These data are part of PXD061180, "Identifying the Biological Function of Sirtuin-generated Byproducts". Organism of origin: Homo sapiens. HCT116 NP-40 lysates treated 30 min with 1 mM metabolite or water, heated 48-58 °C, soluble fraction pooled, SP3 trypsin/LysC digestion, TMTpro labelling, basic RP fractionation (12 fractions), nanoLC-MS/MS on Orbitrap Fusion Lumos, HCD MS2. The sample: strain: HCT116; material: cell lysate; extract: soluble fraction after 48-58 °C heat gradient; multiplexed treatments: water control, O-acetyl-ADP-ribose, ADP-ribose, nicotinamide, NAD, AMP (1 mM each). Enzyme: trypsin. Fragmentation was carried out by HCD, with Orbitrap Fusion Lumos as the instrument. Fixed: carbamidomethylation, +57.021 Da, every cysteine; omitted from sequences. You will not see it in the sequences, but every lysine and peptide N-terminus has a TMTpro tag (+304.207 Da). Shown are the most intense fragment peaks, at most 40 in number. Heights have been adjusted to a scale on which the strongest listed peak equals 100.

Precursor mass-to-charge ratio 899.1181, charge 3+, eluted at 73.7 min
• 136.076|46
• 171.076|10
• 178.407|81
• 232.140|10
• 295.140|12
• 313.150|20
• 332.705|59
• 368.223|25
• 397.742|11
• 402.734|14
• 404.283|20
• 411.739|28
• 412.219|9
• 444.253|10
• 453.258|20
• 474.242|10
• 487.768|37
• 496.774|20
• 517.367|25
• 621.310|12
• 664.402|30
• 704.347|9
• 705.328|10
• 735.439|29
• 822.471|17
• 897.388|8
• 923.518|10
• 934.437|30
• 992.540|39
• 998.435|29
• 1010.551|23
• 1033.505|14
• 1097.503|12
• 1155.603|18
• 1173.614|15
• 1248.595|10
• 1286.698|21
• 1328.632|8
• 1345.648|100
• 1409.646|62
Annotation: [(232.14, "y2 +GR"), (474.24, "y4 +NQ"), (621.31, "y5 +F"), (897.39, "y7 +EM(+15.99)"), (998.44, "y8 +T"), (1097.50, "y9 +V"), (1409.65, "y12 +PSQ"), (705.33, "y12^2+"), (404.28, "b1 +V"), (517.37, "b2 +L"), (664.40, "b3 +M(+15.99)"), (735.44, "b4 +A"), (822.47, "b5 +S"), (923.52, "b6 +T"), (1010.55, "b7 +S"), (1173.61, "b8 +Y"), (1286.70, "b9 +L"), (704.35, "y6-CH4SO"), (934.44, "y8-CH4SO"), (1033.51, "y9-CH4SO"), (1248.60, "y11-CH4SO"), (1345.65, "y12-CH4SO"), (992.54, "b7-H2O"), (1155.60, "b8-H2O"), (295.14, "int. PSQ-H2O"), (313.15, "int. PSQ"), (412.22, "int. PSQV"), (136.08, "imm. Y")]
Best hit: VLM(+15.99)ASTSYLPSQVTEM(+15.99)FNQGR
Probability correct: 0.99
Alternative assignments: -
Modifications: oxidation on M3 and oxidation on M16
Theoretical neutral mass: 2694.3318 Da
Matched intensity: 67%
Backbone bonds with an ion: 15 of 20
Source protein: WD repeat domain phosphoinositide-interacting protein 2 (WIPI2, Q9Y4P8)
Position in protein: 298-318
Species: Homo sapiens
Observed mass: 2694.332 Da
Order not fixed by the main ion series: P10-Q12, E15-M16, N18-Q19, G20-R21